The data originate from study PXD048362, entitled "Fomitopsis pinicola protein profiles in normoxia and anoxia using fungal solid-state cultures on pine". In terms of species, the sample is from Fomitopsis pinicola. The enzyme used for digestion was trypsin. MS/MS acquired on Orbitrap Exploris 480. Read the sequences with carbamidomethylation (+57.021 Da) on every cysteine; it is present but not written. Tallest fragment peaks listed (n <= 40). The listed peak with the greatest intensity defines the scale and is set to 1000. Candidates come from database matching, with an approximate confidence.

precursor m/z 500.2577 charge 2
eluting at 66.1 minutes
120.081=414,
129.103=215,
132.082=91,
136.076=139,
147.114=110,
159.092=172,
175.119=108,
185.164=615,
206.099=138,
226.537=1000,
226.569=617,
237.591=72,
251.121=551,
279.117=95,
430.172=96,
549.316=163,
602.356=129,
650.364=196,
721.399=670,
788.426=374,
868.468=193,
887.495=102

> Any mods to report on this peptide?
No, none.

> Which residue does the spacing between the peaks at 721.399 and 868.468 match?
Between the peaks lies a gap of 147.069, matching phenylalanine (F), for which the residue mass is 147.068.

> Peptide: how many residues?
8 residues in total.

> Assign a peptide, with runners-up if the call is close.
MFATNLFR
Confidence in the match: near certain, 99%
Lower-ranked matches: nothing close

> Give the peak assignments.
721.399  y6
251.121  a2
120.081  imm. F
650.364  y5
868.468  y7
549.316  y4
175.119  y1
279.117  b2

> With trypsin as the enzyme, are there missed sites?
No, none.

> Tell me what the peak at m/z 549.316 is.
mz=549.316; ion=y4; description=the last 4 residues (NLFR), charge 1+